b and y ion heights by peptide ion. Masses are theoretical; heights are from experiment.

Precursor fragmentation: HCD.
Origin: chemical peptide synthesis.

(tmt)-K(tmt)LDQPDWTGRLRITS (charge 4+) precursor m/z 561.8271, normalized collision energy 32
408.273   50 <b3++>;
472.302   17 <b4++>;
545.312   100 <y9++>;
578.342   100 <b6++>;
715.381   17 <y12++>

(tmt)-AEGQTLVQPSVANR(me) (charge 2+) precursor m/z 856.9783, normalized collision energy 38
189.135   77 <y1>;
301.207   54 <b1>;
303.178   7 <y2>;
374.215   10 <y3>;
430.250   56 <b2>;
473.283   6 <y4>;
487.271   25 <b3>;
615.330   50 <b4>;
657.368   62 <y6>;
716.378   73 <b5>;
785.426   35 <y7>;
829.462   100 <b6>;
884.495   33 <y8>;
928.530   80 <b7>;
997.579   23 <y9>;
1056.589   74 <b8>;
1098.627   22 <y10>;
1226.685   9 <y11>;
1240.673   5 <b10>;
1283.707   41 <y12>;
1412.749   23 <y13>

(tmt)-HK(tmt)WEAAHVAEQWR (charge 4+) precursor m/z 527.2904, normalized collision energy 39
175.119   16 <y1>;
304.194   1 <b3+++>;
345.172   1 <y5++>;
347.208   5 <b4+++>;
361.198   4 <y2>;
362.747   9 <b2++>;
367.229   5 <b1>;
370.887   8 <b5+++>;
394.566   2 <b6+++>;
440.252   8 <b7+++>;
455.787   7 <b3++>;
463.236   4 <y7++>;
489.257   12 <y3>;
496.954   2 <b9+++>;
520.308   42 <b4++>;
539.968   3 <b10+++>;
555.827   67 <b5++>;
591.345   100 <b6++>;
618.299   15 <y4>;
644.681   1 <b12+++>;
659.875   11 <b7++>;
689.337   58 <y5>;
788.405   23 <y6>;
925.464   3 <y7>;
1181.683   1 <b6>

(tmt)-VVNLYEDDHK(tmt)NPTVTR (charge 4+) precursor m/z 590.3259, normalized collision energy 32
175.119   12 <y1>;
276.167   3 <y2>;
287.171   8 <y5++>;
329.239   13 <b1>;
375.235   5 <y3>;
394.570   18 <y8+++>;
428.307   17 <b2>;
432.912   16 <y9+++>;
471.255   9 <y10+++>;
476.283   6 <y4>;
514.269   8 <y11+++>;
522.822   39 <y7++>;
542.350   91 <b3>;
557.975   28 <b10+++>;
568.623   13 <y12+++>;
573.336   46 <y5>;
591.351   89 <y8++>;
595.989   38 <b11+++>;
606.318   4 <y13+++>;
628.340   3 <b12+++>;
644.332   8 <y14+++>;
648.865   22 <y9++>;
655.434   89 <b4>;
657.830   12 <b9++>;
662.023   3 <b13+++>;
677.355   2 <y15+++>;
687.378   31 <y6>;
695.046   2 <b14+++>;
706.378   54 <y10++>;
728.728   4 <b15+++>;
770.899   100 <y11++>;
818.497   13 <b5>;
836.459   2 <b10++>;
852.431   46 <y12++>;
893.480   4 <b11++>;
908.973   4 <y13++>;
947.540   6 <b6>;
965.995   3 <y14++>;
1015.529   1 <y15++>;
1062.567   11 <b7>;
1177.594   17 <b8>

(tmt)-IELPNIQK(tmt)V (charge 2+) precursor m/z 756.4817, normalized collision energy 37
343.254   34 <b1>;
464.295   3 <y6++>;
472.297   100 <b2>;
475.344   23 <y2>;
585.381   56 <b3>;
603.403   21 <y3>;
682.434   3 <b4>;
697.942   15 <b8++>;
716.487   8 <y4>;
796.477   11 <b5>;
830.530   5 <y5>;
909.561   9 <b6>;
927.582   56 <y6>;
1037.619   6 <b7>;
1040.667   12 <y7>;
1169.709   12 <y8>

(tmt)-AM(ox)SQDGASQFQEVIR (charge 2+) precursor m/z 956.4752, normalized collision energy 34
175.119   76 <y1>;
288.203   15 <y2>;
301.207   85 <b1>;
387.271   43 <y3>;
448.243   20 <b2>;
516.314   11 <y4>;
535.275   8 <b3>;
644.373   11 <y5>;
663.333   10 <b4>;
778.360   38 <b5>;
791.441   15 <y6>;
835.382   5 <b6>;
906.419   16 <b7>;
919.500   13 <y7>;
993.451   7 <b8>;
1006.532   18 <y8>;
1077.569   5 <y9>;
1121.509   8 <b9>;
1134.590   100 <y10>;
1249.617   11 <y11>;
1268.578   2 <b10>;
1377.676   7 <y12>;
1464.708   11 <y13>